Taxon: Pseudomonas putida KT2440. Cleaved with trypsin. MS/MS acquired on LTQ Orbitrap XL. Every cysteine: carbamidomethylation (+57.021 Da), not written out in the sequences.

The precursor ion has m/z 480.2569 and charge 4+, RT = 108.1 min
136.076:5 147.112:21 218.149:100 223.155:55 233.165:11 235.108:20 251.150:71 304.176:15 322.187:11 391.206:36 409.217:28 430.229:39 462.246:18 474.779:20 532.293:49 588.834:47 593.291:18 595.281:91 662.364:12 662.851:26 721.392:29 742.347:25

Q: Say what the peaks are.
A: 147.11 is y1 +K; 218.15 is y2 +A; 430.23 is y4 +PD; 593.29 is y5 +Y; 721.39 is y6 +K; 474.78 is y8^2 +VK; 532.29 is y9^2 +D; 588.83 is y10^2 +L; 662.36 is y11^2 +F; 251.15 is b2 +HI; 322.19 is b3 +A; 409.22 is b4 +S; 595.28 is b6 +AD; 742.35 is b7 +F; 304.18 is b3-18; 391.21 is b4-18; 462.25 is b5-18; 223.16 is a2; 136.08 is immonium Y

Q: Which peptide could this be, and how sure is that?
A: HIASADFLDVKKYPDAK
Confidence: high